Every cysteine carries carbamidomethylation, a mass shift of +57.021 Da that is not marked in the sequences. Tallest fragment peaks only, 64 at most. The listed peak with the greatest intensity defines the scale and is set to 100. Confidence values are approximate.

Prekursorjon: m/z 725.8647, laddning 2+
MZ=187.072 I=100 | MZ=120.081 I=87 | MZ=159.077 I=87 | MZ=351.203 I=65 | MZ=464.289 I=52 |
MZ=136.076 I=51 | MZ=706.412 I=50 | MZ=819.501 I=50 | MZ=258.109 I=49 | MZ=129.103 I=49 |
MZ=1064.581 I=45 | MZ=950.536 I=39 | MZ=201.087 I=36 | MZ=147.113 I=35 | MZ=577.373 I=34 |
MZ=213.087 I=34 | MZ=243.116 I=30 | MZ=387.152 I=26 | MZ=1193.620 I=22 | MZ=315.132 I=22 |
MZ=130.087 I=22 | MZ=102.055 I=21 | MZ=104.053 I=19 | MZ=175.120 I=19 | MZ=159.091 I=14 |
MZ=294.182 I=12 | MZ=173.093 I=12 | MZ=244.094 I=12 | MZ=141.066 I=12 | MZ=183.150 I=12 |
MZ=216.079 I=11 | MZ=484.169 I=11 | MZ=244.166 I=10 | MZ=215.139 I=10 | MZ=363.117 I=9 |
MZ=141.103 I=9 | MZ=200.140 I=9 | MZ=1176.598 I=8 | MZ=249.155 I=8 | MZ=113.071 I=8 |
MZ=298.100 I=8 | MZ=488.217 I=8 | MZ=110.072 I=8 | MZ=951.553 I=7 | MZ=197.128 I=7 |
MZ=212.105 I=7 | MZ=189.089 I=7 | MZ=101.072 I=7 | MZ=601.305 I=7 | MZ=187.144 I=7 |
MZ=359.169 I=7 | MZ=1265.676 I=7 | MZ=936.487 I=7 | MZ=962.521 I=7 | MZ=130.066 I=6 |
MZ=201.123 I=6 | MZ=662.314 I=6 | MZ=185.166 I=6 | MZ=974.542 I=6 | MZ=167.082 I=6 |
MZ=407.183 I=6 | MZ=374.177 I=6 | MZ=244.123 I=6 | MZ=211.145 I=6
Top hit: N(deam)AAENMLEILGFK, 99%
Elemental formula: C64H103N15O21S
Precursor error: -1.7 ppm
Intensity explained: 71%
Bonds covered: 11 of 12
Neutral mass: 1449.715 Da
Order taken from the database: N1-A2
Fragment ions:
* 187.072 = b2
* 120.081 = immonium F
* 159.077 = a2
* 351.203 = y3
* 464.289 = y4
* 706.412 = y6
* 819.501 = y7
* 258.109 = b3
* 129.103 = y1-H2O
* 1064.581 = y9
* 950.536 = y8
* 201.087 = internal AE
* 147.113 = y1
* 577.373 = y5
* 387.152 = b4
* 1193.620 = y10
* 315.132 = internal AEN
* 130.087 = y1-NH3
* 102.055 = immonium E
* 104.053 = immonium M
* 294.182 = y2
* 173.093 = internal AE-CO
* 244.094 = internal EN
* 484.169 = b5-NH3
* 1176.598 = y10-NH3
* 488.217 = internal ENML
* 374.177 = internal MLE

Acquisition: Sample origin: Homo sapiens. The sample: material: kidney tissue; method: LC-MS/MS, Q Exactive HF. Digested with trypsin. Fragmentation: HCD.